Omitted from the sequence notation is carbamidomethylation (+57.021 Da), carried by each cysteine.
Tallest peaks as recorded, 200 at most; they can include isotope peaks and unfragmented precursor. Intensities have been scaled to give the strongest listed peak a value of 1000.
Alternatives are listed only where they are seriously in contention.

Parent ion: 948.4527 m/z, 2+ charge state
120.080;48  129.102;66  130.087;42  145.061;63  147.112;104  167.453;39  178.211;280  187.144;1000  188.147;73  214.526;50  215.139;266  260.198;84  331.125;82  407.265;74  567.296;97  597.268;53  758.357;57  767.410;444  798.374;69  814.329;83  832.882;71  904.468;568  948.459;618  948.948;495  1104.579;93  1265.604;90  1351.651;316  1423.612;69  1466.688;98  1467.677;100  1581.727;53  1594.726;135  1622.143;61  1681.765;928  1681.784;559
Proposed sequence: TISGADSCSLHSICFIK - 99%
PTMs: only the fixed ones
Calculated mass: 1894.8917 Da
Cleavages seen: 11 of 16
Organism: Trichoplusia ni
Assignments:
120.08 → imm. F
129.10 → y_1-18
130.09 → y_1-17
145.06 → SG internal
147.11 → y_1
187.14 → a_2
188.15 → a_2 13C
215.14 → b_2
260.20 → y_2
331.13 → SGAD internal
407.27 → y_3
567.30 → y_4
767.41 → y_6
832.88 → y_15-17^2+
904.47 → y_7
1104.58 → y_9
1351.65 → y_11
1466.69 → y_12
1594.73 → y_14
1681.77 → y_15

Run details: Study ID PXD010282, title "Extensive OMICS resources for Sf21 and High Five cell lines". Species in the dataset: Spodoptera frugiperda and Trichoplusia ni. Conditions of this sample: strain: High Five; material: cells; extract: tryptic peptides, high pH reversed-phase prefractionated; method: MaxQuant Andromeda peak list, HCD FTMS. Enzymatic digestion was performed using trypsin. Charge deconvolution was applied to those fragments whose charge was readable.